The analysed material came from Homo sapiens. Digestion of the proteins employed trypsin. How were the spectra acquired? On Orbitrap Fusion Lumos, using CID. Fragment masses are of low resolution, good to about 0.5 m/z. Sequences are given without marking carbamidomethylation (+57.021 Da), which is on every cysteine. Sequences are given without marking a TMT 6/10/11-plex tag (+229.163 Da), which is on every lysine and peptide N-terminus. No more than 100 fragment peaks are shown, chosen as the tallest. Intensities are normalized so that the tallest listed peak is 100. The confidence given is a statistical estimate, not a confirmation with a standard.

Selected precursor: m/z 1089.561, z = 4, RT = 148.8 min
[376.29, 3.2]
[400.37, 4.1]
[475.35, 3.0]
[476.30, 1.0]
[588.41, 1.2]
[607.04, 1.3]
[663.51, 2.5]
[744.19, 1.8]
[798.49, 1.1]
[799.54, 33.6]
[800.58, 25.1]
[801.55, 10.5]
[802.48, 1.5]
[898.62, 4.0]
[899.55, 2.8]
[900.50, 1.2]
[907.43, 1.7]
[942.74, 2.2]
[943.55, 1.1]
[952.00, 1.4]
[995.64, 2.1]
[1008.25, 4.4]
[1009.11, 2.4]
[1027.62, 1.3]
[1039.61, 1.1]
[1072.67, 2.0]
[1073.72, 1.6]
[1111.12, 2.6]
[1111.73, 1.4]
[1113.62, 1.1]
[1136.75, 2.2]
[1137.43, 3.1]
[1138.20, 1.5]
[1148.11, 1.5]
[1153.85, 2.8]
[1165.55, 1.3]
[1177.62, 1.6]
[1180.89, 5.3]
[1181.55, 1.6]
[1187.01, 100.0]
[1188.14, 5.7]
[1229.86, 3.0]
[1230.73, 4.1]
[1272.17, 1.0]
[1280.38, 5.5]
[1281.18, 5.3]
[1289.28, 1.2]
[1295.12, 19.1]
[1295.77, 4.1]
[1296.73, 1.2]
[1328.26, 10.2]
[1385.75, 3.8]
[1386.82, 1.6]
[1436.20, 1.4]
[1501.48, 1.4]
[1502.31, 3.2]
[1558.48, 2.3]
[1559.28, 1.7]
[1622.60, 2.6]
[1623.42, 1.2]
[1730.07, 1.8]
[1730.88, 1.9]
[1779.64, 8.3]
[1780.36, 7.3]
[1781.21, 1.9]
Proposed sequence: QTRPVQSWLCDPDAMEQGETPLTMLQSQVPNIVK [0.99]
Mods: only the fixed ones
Formula: C183[13C]8H310N48[15N]2O59S3
Calculated monoisotopic mass: 4354.2165 Da
Backbone bonds with an ion: 10 of 33
Protein: Cullin-associated NEDD8-dissociated protein 1 (CAND1, Q86VP6)
Residues: 404-437
Organism: Homo sapiens
Precursor neutral mass: 4354.215 Da
Peaks accounted for: 376.29 is y1 | 400.37 is y5^2 | 475.35 is y2 | 476.30 is y2 M+1 | 663.51 is b9^2 | 799.54 is y5 | 898.62 is y6 | 899.55 is y6 M+1 | 942.74 is b14^2 | 1008.25 is b15^2 | 1136.75 is b17^2 | 1229.86 is b19^2 | 1280.38 is b20^2